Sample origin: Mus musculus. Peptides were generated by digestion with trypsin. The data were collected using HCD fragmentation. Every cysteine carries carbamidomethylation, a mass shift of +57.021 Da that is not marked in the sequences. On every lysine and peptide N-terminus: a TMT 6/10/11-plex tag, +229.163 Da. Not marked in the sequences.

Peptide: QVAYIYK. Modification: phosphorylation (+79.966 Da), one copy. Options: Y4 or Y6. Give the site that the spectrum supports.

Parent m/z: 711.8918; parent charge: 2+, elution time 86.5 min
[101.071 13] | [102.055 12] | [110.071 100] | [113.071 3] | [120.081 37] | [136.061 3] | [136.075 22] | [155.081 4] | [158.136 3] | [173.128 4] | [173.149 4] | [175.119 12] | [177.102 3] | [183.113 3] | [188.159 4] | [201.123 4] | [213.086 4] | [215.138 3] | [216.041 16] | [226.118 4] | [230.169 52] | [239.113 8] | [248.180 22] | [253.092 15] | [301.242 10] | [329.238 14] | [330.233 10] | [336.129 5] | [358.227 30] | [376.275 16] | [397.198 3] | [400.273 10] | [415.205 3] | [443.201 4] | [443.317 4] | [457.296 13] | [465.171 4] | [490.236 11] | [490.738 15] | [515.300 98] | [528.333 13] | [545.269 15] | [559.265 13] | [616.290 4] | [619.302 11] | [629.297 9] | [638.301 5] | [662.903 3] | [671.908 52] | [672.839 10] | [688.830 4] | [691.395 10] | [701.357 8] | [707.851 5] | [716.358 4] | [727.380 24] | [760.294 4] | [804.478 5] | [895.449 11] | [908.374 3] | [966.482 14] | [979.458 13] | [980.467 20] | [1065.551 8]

Y6, not Y4, is consistent with y_2 at 619.302, b_4 at 691.395 and b_5 at 804.478. Y6 is the site: QVAYIY(ph)K.

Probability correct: 99%
Identified fragments:
376.275  y_1
619.302  y_2
895.449  y_4
966.482  y_5
1065.551  y_6
358.227  b_1
457.296  b_2
528.333  b_3
691.395  b_4
804.478  b_5
330.233  a_1
662.903  p-H3PO4(2+)
101.071  Imm-Q
136.075  Imm-Y
216.041  Imm-Y(ph)
230.169  intact tag